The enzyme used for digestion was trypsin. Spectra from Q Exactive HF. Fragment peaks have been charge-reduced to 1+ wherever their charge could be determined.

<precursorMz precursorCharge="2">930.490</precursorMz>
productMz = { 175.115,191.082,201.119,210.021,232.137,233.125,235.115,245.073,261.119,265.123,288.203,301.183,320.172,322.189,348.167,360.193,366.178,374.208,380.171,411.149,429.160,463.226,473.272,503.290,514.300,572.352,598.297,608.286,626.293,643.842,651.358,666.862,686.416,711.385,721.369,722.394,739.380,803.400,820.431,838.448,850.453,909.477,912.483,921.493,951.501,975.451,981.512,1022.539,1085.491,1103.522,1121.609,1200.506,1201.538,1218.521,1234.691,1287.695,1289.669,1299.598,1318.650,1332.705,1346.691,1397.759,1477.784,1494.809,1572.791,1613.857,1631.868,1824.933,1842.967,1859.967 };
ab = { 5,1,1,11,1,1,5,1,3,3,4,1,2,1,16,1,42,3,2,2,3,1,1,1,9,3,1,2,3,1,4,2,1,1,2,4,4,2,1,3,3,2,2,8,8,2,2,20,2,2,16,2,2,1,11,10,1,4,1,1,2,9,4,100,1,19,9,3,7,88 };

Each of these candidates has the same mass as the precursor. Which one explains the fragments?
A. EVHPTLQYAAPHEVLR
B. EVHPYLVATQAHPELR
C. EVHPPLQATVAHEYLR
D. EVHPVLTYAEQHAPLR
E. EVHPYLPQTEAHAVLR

EVHPYLVATQAHPELR, choice B.

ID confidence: 0.99
Explained peaks:
mz,ion
288.20,y2
514.30,y4
651.36,y5
722.39,y6
850.45,y7
951.50,y8
1022.54,y9
1121.61,y10
1234.69,y11
1397.76,y12
1494.81,y13
1631.87,y14
366.18,b3
463.23,b4
626.29,b5
739.38,b6
838.45,b7
909.48,b8
1346.69,b12
1572.79,b14
1477.78,y13-NH3
1613.86,y14-H2O
348.17,b3-H2O
608.29,b5-H2O
721.37,b6-H2O
820.43,b7-H2O
598.30,a5
711.39,a6
921.49,p-H2O++
374.21,internal PYL